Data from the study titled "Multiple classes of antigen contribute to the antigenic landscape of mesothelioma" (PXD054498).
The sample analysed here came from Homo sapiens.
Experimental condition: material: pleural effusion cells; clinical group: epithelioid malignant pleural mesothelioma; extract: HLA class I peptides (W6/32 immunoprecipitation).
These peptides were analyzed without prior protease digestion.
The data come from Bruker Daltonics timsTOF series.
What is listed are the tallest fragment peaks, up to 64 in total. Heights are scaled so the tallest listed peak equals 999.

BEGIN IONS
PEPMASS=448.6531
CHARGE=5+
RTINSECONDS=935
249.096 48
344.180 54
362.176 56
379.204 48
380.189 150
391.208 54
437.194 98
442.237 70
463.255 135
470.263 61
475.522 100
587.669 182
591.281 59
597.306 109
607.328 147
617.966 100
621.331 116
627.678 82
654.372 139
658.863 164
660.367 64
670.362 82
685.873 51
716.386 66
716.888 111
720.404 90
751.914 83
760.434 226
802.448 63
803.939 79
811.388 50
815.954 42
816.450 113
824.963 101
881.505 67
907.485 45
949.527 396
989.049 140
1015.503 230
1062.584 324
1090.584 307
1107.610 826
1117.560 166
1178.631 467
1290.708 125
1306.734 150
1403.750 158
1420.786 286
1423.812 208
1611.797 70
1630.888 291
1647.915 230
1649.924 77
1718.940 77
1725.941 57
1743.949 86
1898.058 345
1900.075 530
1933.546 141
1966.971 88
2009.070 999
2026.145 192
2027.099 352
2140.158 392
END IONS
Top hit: VIEHIQVNKAPKMRRRTY
Est. probability: 99%
Alternatives: none
Modified residues: none; Precursor mass error: -10.7 ppm; Backbone bonds with an ion: 10 of 17; Protein: Large ribosomal subunit protein uL22 (RPL17, P18621); Location: 113-130; Measured neutral mass: 2238.229 Da
Assigned peaks:
y8+: 1107.610
y9+: 1178.631
y10+: 1306.734
y11+: 1420.786
y12++: 760.434
y13+: 1647.915
y14+++: 587.669
y15+: 1898.058
y15++: 949.527
y16+: 2027.099
y17+: 2140.158
b6+: 720.404
y8-NH3+: 1090.584
y11-NH3+: 1403.750
y12-NH3++: 751.914
y13-NH3+: 1630.888
y13-NH3++: 815.954
y14-NH3+: 1743.949
y16-H2O+: 2009.070
b7-NH3+: 802.448
int. IEH-H2O: 362.176
int. HIQ: 379.204
int. IEH: 380.189
int. QVNK: 470.263